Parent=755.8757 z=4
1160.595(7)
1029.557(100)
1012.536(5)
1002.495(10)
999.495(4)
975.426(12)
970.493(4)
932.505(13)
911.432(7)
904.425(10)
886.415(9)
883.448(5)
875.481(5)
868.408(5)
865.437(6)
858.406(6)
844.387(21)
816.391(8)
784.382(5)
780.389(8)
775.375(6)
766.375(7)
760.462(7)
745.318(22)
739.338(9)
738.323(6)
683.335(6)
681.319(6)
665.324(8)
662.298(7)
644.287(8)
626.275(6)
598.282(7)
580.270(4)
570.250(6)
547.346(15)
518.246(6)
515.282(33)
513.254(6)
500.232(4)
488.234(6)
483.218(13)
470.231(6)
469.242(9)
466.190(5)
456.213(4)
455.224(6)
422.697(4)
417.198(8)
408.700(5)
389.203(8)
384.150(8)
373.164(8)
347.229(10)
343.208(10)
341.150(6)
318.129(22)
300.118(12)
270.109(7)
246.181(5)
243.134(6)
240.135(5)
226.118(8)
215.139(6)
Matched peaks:
mz,ion
246.18,y(2) +VK
347.23,y(3) +T
547.35,y(5) +SI
760.46,y(7) +NV
875.48,y(8) +D
932.51,y(9) +G
1029.56,y(10) +P
515.28,y(10)²⁺
1160.60,y(11) +M
1002.50,y(18)²⁺
318.13,b(3) +TTD
417.20,b(4) +V
518.25,b(5) +T
662.30,b(7) +GS
904.43,b(9) +IE
1012.54,y(10)-NH3
970.49,y(18)-CH4SO²⁺
300.12,b(3)-H2O
500.23,b(5)-H2O
644.29,b(7)-H2O
886.42,b(9)-H2O
999.50,b(10)-H2O
389.20,a(4)
215.14,internal IT
226.12,internal PQ
243.13,internal IE
270.11,internal PGD
384.15,internal PGDN
469.24,internal PQDK
483.22,internal PGDNV
570.25,internal PGDNVS
598.28,internal PQDKE
745.32,internal PQDKEM(+15.99)
Match: TTDVTGSIELPQDKEM(+15.99)VMPGDNVSITVK [0.90]; or TTDVTGSIELPQDKEMVM(+15.99)PGDNVSITVK [0.05]
The fragments leave the site open.
PTMs: oxidation on M16
Calculated monoisotopic mass: 3019.4730 Da
Bonds covered: 14 of 27
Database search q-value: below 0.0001
Protein match: Elongation factor Tu (tuf1, Q1LI13)
Location: 337-364
Stretches of unproven order: T1-D3, G6-S7, I8-E9, P11-V17, N22-V23, S24-I25, V27-K28

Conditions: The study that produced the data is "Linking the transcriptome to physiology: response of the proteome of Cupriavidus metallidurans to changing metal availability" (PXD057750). The sample is from Cupriavidus metallidurans CH34. Experimental condition: medium: Tris-buffered mineral salt medium with sodium gluconate. The enzyme used for digestion was trypsin. Instrument = Orbitrap Exploris 480; fragmentation = HCD.